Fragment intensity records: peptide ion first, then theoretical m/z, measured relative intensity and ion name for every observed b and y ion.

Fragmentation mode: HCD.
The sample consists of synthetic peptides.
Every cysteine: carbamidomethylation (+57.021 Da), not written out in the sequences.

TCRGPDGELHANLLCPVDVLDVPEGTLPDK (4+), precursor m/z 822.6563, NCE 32
147.113;60 "y1"
262.140;40 "y2"
359.193;400 "y3"
418.187;20 "b3"
428.724;250 "y8^2"
436.863;20 "b12^3"
472.277;70 "y4"
474.558;20 "b13^3"
478.258;20 "y9^2"
512.253;20 "b14^3"
562.251;30 "b10^2"
565.596;20 "b15^3"
573.324;20 "y5"
597.770;60 "b11^2"
630.346;140 "y6"
654.791;280 "b12^2"
687.288;140 "b6"
702.335;20 "b19^3"
711.333;539 "b13^2"
759.388;120 "y7"
767.875;579 "b14^2"
847.891;999 "b15^2"
856.441;999 "y8"
873.352;50 "b8"
896.417;20 "b16^2"
945.951;130 "b17^2"
955.509;130 "y9"
986.436;60 "b9"
1003.465;599 "b18^2"
1052.999;120 "b19^2"
1070.536;300 "y10"
1109.541;20 "b20^2"
1123.495;50 "b10"
1167.054;150 "b21^2"
1183.620;130 "y11"
1194.532;40 "b11"
1216.589;30 "b22^2"
1282.689;20 "y12"
1308.575;20 "b12"
1397.716;60 "y13"
1421.659;10 "b13"
1534.743;50 "b14"
1694.774;20 "b15"

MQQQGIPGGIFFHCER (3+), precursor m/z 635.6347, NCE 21
175.119;20 "y1"
260.106;470 "b2"
304.162;20 "y2"
374.663;20 "y5^2"
388.165;140 "b3"
448.198;30 "y6^2"
464.192;20 "y3"
516.224;100 "b4"
561.761;20 "y9^2"
573.245;30 "b5"
601.251;40 "y4"
610.287;999 "y10^2"
666.830;60 "y11^2"
686.329;140 "b6"
695.340;470 "y12^2"
748.320;30 "y5"
759.370;290 "y13^2"
823.399;699 "y14^2"
887.428;40 "y15^2"
895.388;50 "y6"
1219.568;100 "y10"

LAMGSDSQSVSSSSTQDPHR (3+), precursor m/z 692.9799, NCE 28
175.119;90 "y1"
185.128;629 "b2"
205.119;60 "y3^2"
312.178;40 "y2"
316.169;50 "b3"
326.662;10 "y5^2"
373.190;50 "b4"
377.186;40 "y6^2"
409.231;579 "y3"
420.702;40 "y7^2"
460.222;10 "b5"
464.218;50 "y8^2"
507.734;30 "y9^2"
524.258;160 "y4"
551.250;150 "y10^2"
575.249;10 "b6"
600.784;50 "y11^2"
644.300;120 "y12^2"
652.316;140 "y5"
662.281;20 "b7"
708.329;40 "y13^2"
751.845;160 "y14^2"
753.364;200 "y6"
790.340;20 "b8"
809.359;160 "y15^2"
840.396;220 "y7"
852.875;240 "y16^2"
877.372;80 "b9"
881.385;999 "y17^2"
927.428;200 "y8"
946.906;899 "y18^2"
976.440;20 "b10"
982.424;280 "y19^2"
1014.460;250 "y9"
1101.492;559 "y10"
1200.560;80 "y11"
1287.592;130 "y12"
1502.683;10 "y14"

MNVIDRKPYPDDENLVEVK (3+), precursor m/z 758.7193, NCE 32
147.113;337 "y1"
246.091;999 "b2"
246.181;473 "y2"
345.159;400 "b3"
375.224;168 "y3"
458.243;42 "b4"
474.292;116 "y4"
477.763;32 "b8^2"
559.295;63 "b9^2"
573.270;32 "b5"
579.288;273 "y10^2"
587.376;42 "y5"
665.335;74 "b11^2"
701.419;74 "y6"
722.848;116 "b12^2"
729.371;116 "b6"
787.369;63 "b13^2"
830.462;116 "y7"
844.391;273 "b14^2"
851.444;168 "y14^2"
857.466;200 "b7"
900.933;273 "b15^2"
908.957;168 "y15^2"
945.489;126 "y8"
950.467;137 "b16^2"
965.499;379 "y16^2"
1015.034;389 "y17^2"
1060.516;137 "y9"
1064.523;42 "b18^2"
1072.055;200 "y18^2"
1117.582;221 "b9"
1157.568;400 "y10"
1320.632;32 "y11"
1417.685;42 "y12"
1545.780;11 "y13"

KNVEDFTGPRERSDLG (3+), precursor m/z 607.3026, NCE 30
243.145;41 "b2"
342.214;41 "b3"
586.283;41 "b5"
617.812;326 "y11^2"
675.326;143 "y12^2"
676.326;20 "y6"
739.847;306 "y13^2"
789.381;469 "y14^2"
846.403;999 "y15^2"

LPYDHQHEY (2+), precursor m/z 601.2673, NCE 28
182.081;30 "y1"
211.144;80 "b2"
311.124;20 "y2"
374.207;20 "b3"
446.209;70 "b7^2"
448.183;70 "y3"
489.234;40 "b4"
496.199;50 "y7^2"
510.730;290 "b8^2"
544.725;999 "y8^2"
576.241;20 "y4"
626.293;30 "b5"
713.300;90 "y5"
754.352;40 "b6"
828.327;110 "y6"
891.411;80 "b7"
991.390;210 "y7"
1088.443;120 "y8"

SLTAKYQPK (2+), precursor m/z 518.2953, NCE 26
147.113;20 "y1"
201.123;370 "b2"
244.166;330 "y2"
302.171;130 "b3"
332.195;10 "y5^2"
367.713;20 "y6^2"
372.224;50 "y3"
373.208;20 "b4"
418.237;999 "y7^2"
474.779;130 "y8^2"
535.287;230 "y4"
663.382;240 "y5"
664.366;90 "b6"
734.420;380 "y6"
792.425;210 "b7"
835.467;769 "y7"

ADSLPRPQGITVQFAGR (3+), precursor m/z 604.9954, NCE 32
175.119;20 "y1"
187.071;110 "b2"
274.103;120 "b3"
303.178;30 "y3"
450.246;90 "y4"
578.305;130 "y5"
665.373;10 "y12^2"
677.373;50 "y6"
713.899;999 "y13^2"
770.441;60 "y14^2"
778.421;100 "y7"
813.957;320 "y15^2"
871.471;70 "y16^2"
922.474;50 "b9"
948.526;10 "y9"
1035.558;20 "b10"
1136.606;20 "b11"
1173.637;40 "y11"

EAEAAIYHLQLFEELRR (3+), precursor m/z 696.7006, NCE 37
175.119;470 "y1"
201.087;450 "b2"
287.177;30 "y4^2"
330.130;140 "b3"
545.804;50 "y8^2"
573.347;40 "y4"
602.346;300 "y9^2"
670.875;559 "y10^2"
752.407;999 "y11^2"
808.949;539 "y12^2"
844.468;490 "y13^2"
849.458;50 "y6"
879.986;569 "y14^2"
944.507;340 "y15^2"
962.542;100 "y7"
980.026;80 "y16^2"
1090.600;120 "y8"
1203.684;110 "y9"
1340.743;40 "y10"

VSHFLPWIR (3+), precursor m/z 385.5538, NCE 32
175.119;490 "y1"
286.171;310 "y4^2"
288.203;589 "y2"
324.167;539 "b3"
341.190;10 "b6^2"
471.235;270 "b4"
474.282;929 "y3"
484.777;30 "y7^2"
528.293;10 "y8^2"
571.335;999 "y4"
584.319;110 "b5"
681.372;10 "b6"
684.419;100 "y5"
831.488;210 "y6"